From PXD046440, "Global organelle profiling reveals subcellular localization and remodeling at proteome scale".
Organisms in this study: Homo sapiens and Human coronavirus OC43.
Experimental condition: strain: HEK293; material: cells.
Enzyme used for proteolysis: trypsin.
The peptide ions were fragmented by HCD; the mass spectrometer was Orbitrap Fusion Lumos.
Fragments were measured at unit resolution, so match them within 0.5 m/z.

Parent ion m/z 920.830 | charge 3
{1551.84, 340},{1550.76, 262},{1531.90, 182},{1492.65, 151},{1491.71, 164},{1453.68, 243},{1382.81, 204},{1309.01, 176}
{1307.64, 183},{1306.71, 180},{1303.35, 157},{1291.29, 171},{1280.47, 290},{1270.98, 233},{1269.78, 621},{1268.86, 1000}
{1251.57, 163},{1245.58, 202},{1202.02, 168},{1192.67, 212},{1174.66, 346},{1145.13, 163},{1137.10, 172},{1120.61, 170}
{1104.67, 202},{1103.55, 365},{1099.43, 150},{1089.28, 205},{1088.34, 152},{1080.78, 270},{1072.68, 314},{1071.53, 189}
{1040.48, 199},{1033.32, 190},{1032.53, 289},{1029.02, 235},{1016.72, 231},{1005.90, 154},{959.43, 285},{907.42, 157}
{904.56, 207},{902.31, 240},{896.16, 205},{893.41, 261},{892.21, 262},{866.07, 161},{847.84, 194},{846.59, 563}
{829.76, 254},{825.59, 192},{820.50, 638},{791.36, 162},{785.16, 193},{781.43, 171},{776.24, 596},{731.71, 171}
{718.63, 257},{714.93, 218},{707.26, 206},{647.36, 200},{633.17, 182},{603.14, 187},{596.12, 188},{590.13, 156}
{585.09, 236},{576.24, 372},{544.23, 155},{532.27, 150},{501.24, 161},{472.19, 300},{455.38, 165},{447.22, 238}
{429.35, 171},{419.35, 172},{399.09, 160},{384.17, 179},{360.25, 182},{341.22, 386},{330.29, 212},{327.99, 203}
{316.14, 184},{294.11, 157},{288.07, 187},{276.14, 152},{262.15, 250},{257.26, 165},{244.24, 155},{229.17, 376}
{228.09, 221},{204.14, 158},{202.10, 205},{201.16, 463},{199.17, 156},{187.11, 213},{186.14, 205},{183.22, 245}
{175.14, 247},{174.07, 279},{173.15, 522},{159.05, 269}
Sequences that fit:
* ISASLQSQSPEHLLPVLIQAAQLC[+57.0215]R selected as M+1, about even, 55%
* ISASLQ[+0.9840]SQSPEHLLPVLIQAAQLC[+57.0215]R, less likely, 10%
* ISASLQSQ[+0.9840]SPEHLLPVLIQAAQLC[+57.0215]R, less likely, 10%
Observed mass: 2759.468 Da (M+1 peak)
Peak annotations for the first candidate: [(576.24, "y4"), (647.36, "y5"), (846.59, "y7"), (959.43, "y8"), (1072.68, "y9"), (1268.86, "y11"), (1080.78, "y19^2"), (1280.47, "y23^2"), (201.16, "b2"), (472.19, "b5"), (902.31, "b9"), (1491.71, "b14"), (183.22, "b2-18"), (341.22, "b4-18"), (892.21, "b17-18^2"), (173.15, "a2"), (244.24, "a3"), (1269.78, "y11 iso1"), (1492.65, "b14 iso1")]